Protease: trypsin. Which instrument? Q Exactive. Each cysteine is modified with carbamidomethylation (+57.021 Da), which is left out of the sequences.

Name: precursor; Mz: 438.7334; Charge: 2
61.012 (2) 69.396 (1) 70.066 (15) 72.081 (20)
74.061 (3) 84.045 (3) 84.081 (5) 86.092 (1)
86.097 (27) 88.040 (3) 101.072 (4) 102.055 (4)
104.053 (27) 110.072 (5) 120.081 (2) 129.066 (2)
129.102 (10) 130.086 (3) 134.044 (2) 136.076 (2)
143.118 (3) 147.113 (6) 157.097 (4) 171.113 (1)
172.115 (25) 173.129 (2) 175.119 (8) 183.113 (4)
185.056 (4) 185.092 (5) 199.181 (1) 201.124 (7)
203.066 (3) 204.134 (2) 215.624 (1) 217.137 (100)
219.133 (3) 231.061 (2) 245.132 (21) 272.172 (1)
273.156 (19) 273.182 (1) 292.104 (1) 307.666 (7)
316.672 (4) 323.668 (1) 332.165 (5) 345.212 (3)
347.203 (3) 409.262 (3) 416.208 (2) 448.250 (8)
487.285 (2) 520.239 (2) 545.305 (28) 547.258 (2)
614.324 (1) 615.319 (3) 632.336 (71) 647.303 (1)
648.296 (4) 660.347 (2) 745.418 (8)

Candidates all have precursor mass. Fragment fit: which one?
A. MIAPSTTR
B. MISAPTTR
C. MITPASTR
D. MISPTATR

(D)
Matched b and y ions: 5 for A, 8 for B, 5 for C and 10 for D.

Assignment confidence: 0.99
Ion assignments: 70.07 imm. P, 74.06 imm. T, 86.10 imm. L/I, 104.05 imm. M, 157.10 int. SP-CO, 173.13 int. IS-CO, 175.12 y1, 183.11 int. IS-H2O, 185.09 int. SP, 201.12 int. IS, 215.62 y4-H2O++, 217.14 a2, 245.13 b2, 273.16 y5++, 307.67 y6-H2O++, 316.67 y6++, 332.17 b3, 347.20 y3, 448.25 y4, 545.31 y5, 614.32 y6-H2O, 632.34 y6, 745.42 y7